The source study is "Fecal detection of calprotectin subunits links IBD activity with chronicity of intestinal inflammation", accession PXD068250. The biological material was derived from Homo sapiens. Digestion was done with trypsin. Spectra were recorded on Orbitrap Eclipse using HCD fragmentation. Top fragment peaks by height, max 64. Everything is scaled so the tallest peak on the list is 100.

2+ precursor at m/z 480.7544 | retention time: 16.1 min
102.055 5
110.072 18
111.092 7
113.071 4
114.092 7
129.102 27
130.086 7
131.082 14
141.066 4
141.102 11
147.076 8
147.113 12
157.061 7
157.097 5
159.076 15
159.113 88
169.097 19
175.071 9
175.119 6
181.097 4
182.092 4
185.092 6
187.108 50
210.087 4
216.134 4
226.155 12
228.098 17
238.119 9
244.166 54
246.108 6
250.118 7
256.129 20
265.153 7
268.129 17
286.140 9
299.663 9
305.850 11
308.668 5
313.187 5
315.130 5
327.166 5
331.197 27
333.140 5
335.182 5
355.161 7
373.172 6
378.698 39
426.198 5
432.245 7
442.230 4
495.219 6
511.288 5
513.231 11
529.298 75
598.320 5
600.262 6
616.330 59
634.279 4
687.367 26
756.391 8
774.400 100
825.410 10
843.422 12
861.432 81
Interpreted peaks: y1-H2O = 129.102, y1-NH3 = 130.086, internal SA-CO = 131.082, internal SA-H2O = 141.066, internal SS-CO = 147.076, y1 = 147.113, internal SS-H2O = 157.061, internal SP-CO = 157.097, internal SA = 159.076, a2 = 159.113, b2-H2O = 169.097, internal SS = 175.071, internal SP = 185.092, b2 = 187.108, y2-H2O = 226.155, internal SSA-H2O = 228.098, y2 = 244.166, internal SSA = 246.108, b3-H2O = 256.129, y5++ = 265.153, internal SPT-H2O = 268.129, internal SPT = 286.140, y6-H2O++ = 299.663, y6++ = 308.668, y3-H2O = 313.187, b4-H2O = 327.166, y3 = 331.197, internal SSAS = 333.140, y7-H2O++ = 335.182, internal SPTS = 373.172, y8-H2O++ = 378.698, y4 = 432.245, y5-H2O = 511.288, y5 = 529.298, y6-H2O = 598.320, y6 = 616.330, y7 = 687.367, y8-H2O = 756.391, y8 = 774.400, y9-H2O = 843.422, y9 = 861.432
Matches:
#1 VSSASPTSPK [99%]
PTMs: none | Elemental formula: C40H69N11O16 | Calculated monoisotopic mass: 959.4924 Da | Error: +1.9 ppm | Bonds covered: 9 of 9 | Protein match: Immunoglobulin alpha-2 heavy chain (P0DOX2) | Location: 113-122 | Organism: Homo sapiens | Residues the ladder does not order: none